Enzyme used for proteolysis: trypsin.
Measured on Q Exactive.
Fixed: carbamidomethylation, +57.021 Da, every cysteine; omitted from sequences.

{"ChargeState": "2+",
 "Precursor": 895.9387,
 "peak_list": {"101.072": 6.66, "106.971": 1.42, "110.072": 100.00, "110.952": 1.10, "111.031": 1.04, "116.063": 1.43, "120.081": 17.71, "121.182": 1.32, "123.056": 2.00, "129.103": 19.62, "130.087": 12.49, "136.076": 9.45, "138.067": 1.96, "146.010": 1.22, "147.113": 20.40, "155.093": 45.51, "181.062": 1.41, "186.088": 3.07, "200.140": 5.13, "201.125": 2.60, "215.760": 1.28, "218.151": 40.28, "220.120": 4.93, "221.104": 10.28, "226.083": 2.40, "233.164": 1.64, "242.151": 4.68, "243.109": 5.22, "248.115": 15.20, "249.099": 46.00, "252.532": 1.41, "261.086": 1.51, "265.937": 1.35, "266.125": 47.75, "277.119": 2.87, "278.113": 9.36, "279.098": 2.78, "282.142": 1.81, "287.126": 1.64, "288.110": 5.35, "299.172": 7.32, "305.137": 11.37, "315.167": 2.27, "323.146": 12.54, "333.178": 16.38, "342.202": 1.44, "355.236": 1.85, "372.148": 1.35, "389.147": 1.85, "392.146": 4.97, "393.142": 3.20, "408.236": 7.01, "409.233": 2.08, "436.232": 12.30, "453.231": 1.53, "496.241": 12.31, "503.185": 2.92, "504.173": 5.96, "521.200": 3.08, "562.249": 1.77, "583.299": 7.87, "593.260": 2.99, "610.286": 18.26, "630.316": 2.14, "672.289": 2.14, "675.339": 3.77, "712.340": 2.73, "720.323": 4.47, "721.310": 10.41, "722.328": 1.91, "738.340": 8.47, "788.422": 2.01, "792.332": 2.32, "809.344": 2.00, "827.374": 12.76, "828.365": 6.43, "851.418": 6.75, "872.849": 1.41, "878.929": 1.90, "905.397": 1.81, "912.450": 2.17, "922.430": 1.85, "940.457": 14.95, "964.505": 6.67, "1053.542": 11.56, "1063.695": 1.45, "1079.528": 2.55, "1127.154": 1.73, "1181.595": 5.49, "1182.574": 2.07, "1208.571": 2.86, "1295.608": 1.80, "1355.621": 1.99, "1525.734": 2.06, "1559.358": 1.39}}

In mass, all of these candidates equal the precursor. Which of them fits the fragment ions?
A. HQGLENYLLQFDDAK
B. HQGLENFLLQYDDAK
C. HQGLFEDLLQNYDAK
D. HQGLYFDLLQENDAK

The peptide is HQGLFEDLLQNYDAK (C). Matched fragment ions of the b and y series: 8 for A, 8 for B, 21 for C and 8 for D.

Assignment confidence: 0.99
Annotated peaks:
101.072,immonium Q
110.072,immonium H
120.081,immonium F
129.103,y1-H2O
130.087,y1-NH3
136.076,immonium Y
147.113,y1
186.088,QG internal
200.140,y2-H2O
201.125,y2-NH3
218.151,y2
242.151,LQ internal
243.109,QN internal
248.115,b2-H2O
249.099,b2-NH3
266.125,b2
277.119,FE internal
278.113,NY internal
279.098,YD internal
299.172,QGL internal
305.137,b3-H2O
315.167,y3-H2O
323.146,b3
333.178,y3
342.202,DLL internal
355.236,LLQ internal
392.146,FED internal
393.142,NYD internal
408.236,a4
436.232,b4
496.241,y4
521.200,QNYD internal
583.299,b5
593.260,y5-NH3
610.286,y5
712.340,b6
720.323,y6-H2O
721.310,y6-NH3
738.340,y6
809.344,b7-H2O
827.374,b7
851.418,y7
922.430,b8-H2O
940.457,b8
964.505,y8
1053.542,b9
1079.528,y9
1181.595,b10
1208.571,y10
1355.621,y11
1525.734,y13